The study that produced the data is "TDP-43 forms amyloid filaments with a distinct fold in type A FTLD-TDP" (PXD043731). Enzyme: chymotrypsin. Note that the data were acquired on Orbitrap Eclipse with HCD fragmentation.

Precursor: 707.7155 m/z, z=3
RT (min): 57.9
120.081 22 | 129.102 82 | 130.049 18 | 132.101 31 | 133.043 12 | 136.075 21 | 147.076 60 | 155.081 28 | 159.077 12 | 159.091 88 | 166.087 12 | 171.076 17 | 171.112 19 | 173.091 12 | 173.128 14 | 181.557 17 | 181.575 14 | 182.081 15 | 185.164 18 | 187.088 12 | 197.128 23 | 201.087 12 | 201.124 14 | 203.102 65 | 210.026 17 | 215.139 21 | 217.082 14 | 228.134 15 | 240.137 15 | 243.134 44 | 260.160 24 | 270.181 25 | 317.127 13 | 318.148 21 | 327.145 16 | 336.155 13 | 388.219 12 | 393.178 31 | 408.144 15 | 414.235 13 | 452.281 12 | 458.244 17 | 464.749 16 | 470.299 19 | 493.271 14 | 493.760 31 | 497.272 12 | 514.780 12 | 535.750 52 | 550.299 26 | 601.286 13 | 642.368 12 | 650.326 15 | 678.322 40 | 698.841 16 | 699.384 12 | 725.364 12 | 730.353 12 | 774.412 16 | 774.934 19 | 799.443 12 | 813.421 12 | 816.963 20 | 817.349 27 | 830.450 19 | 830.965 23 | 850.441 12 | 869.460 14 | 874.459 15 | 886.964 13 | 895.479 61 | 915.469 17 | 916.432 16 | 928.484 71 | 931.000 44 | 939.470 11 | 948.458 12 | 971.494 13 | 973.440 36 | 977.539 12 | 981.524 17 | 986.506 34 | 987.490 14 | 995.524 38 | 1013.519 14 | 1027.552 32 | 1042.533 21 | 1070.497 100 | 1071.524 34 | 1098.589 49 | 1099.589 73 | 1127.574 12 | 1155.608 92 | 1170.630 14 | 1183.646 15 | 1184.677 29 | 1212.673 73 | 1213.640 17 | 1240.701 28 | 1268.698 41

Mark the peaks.
y1 +L (132.101); y8++ (458.244); b2 +IE (243.134); b4 +KV (470.299); b8 (977.539); b13++ (774.412); b14++ +L (830.965); b15++ +E (895.479); b16++ +A (931.000); b17++ +E (995.524); y10-NH3 (1127.574); b4-H2O (452.281); b15-NH3++ (886.964); b17-H2O++ (986.506); a2 (215.139)

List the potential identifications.
1. IEKVHQLETQNRALEAEL, probability 99%

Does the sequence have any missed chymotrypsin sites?
2 left uncut: after L7 and L14.

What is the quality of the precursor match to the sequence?
Theoretical m/z = 707.7148, thus error = +1.0 ppm.

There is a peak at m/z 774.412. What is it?
What appears at m/z 774.412 is b13++, namely the first 13 residues (IEKVHQLETQNRA), charge 2+.